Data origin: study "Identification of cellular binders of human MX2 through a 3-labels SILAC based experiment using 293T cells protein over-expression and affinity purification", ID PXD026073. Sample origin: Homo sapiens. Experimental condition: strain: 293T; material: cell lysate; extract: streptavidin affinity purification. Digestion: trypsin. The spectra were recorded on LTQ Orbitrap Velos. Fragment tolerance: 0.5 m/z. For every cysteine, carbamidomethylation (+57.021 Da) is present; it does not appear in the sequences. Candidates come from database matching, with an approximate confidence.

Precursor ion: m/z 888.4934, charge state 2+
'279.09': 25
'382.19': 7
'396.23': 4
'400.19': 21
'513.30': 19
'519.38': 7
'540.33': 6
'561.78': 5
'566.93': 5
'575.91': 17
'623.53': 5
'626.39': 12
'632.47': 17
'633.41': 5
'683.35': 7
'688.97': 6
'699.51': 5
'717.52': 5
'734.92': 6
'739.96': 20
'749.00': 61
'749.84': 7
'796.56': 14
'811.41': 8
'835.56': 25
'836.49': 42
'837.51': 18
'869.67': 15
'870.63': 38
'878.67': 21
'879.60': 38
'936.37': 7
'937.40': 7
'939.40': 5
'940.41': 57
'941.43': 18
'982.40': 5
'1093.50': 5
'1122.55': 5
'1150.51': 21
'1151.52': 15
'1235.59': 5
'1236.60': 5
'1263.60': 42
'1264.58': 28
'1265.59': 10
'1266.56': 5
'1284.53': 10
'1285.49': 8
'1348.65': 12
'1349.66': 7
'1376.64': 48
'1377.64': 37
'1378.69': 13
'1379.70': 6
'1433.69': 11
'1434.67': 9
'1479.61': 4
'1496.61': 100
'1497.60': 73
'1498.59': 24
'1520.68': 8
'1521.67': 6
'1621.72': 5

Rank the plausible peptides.
ALCATR(+10.01)QEPLLIGSTK(+8.01), confident, 99%

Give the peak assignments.
382.19	y4-H2O
400.19	y4
513.30	y5
519.38	b9^2
575.91	b10^2
626.39	y6
632.47	b11^2
683.35	b6
688.97	b12^2
717.52	b13^2
796.56	y14^2
811.41	b7
836.49	y8
837.51	y8 iso1
879.60	precursor-H2O^2
940.41	b8
941.43	b8 iso1
1093.50	y10
1122.55	a10
1150.51	b10
1151.52	b10 iso1
1235.59	a11
1263.60	b11
1264.58	b11 iso1
1376.64	b12
1377.64	b12 iso1
1433.69	b13
1434.67	b13 iso1
1520.68	b14
1521.67	b14 iso1
1621.72	b15

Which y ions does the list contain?
y4, y5, y6, y8, y10 and y14.

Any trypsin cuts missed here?
None were missed.

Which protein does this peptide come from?
Fatty acid synthase (FASN, P49327), residues 311 to 326.

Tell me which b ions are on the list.
b6, b7, b8, b9, b10, b11, b12, b13, b14 and b15.